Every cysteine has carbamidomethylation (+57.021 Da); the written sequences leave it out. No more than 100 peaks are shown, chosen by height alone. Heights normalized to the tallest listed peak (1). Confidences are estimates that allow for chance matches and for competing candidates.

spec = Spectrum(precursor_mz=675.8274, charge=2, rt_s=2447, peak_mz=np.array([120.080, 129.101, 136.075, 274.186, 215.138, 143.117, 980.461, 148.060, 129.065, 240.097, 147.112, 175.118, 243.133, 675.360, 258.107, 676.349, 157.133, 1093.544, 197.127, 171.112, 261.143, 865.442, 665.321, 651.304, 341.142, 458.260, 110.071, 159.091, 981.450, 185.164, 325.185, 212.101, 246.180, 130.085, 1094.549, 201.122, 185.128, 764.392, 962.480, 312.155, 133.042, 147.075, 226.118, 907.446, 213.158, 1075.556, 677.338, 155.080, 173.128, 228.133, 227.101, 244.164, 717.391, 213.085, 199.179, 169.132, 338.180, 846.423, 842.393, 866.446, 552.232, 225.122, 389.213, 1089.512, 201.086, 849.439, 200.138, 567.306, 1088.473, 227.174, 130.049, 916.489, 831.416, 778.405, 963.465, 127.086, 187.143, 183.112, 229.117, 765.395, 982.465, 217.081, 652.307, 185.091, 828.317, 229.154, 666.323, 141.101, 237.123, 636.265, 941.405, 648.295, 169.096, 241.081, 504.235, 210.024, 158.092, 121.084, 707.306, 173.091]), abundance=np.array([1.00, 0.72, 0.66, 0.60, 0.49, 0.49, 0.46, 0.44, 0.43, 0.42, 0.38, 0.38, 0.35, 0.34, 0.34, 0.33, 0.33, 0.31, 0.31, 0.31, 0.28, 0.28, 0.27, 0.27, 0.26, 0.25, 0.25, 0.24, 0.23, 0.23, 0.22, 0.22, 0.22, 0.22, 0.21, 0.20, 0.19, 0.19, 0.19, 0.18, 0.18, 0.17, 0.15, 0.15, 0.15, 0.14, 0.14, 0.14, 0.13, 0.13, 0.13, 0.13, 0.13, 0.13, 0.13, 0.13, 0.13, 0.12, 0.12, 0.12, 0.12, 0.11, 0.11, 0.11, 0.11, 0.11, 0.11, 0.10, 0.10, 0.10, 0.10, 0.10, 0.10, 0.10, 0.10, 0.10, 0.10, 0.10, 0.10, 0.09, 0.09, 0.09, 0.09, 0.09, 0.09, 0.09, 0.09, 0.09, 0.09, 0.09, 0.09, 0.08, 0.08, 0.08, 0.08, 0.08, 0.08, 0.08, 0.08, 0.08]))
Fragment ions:
175.118	y1
274.186	y2
389.213	y3
504.235	y4
651.304	y5
764.392	y6
865.442	y7
980.461	y8
1093.544	y9
258.107	b2
158.092	y1-17
240.097	b2-18
241.081	b2-17
120.080	immonium F
121.084	immonium F isotope
652.307	y5 isotope
765.395	y6 isotope
866.446	y7 isotope
1094.549	y9 isotope
Best candidate: EQIDTLFDDVR (prob. 99%)
Modified residues: none; Elemental formula: C58H91N15O22; Calculated mass: 1349.6463 Da; Precursor mass error: -4.5 ppm; Intensity explained: 26%; Bond coverage: 9 of 10; Measured neutral mass: 1349.640 Da

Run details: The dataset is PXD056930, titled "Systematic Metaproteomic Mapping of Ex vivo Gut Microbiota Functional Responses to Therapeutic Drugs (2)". The study tests how 312 therapeutic compounds affect the metaproteomes of six ex vivo cultured human gut microbiota, looking at functional redundancy and antimicrobial resistance proteins. This deposit holds two label-free runs from the drug-screen plates. The sample: organism: human gut metagenome; material: feces (ex vivo cultured gut microbiota). Digestion enzyme: trypsin. The instrument was Orbitrap Exploris 480, and the fragmentation method was HCD.